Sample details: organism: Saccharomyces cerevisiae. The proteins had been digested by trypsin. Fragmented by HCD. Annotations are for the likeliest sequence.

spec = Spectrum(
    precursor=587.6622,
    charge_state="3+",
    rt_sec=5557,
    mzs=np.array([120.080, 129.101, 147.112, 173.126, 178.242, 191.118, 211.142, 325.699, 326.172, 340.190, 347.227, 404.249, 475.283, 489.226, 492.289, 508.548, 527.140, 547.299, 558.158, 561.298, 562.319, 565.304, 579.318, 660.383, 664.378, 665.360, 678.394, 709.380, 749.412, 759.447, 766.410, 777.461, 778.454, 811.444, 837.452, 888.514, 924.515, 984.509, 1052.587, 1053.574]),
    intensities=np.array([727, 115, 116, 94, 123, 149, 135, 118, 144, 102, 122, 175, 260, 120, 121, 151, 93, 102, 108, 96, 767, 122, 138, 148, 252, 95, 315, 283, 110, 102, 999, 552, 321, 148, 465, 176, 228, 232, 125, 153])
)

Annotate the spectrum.
  147.112 y1 +K
  347.227 y3 +SL
  404.249 y4 +G
  475.283 y5 +A
  562.319 y6 +S
  709.380 y7 +F
  766.410 y8 +G
  837.452 y9 +A
  984.509 y10 +F
  492.289 b5
  579.318 b6 +S
  678.394 b7 +V
  777.461 b8 +V
  924.515 b9 +F
  1052.587 b11 +AG
  129.101 y1-H2O
  660.383 b7-H2O
  759.447 b8-H2O
  120.080 immonium F

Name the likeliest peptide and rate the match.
{"IGAIHSVVFAGFSAGSLK": 0.99}

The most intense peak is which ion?
m/z 766.410 corresponds to y8, i.e. the last 8 residues (GFSAGSLK), charge 1+.

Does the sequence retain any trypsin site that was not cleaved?
Zero missed sites.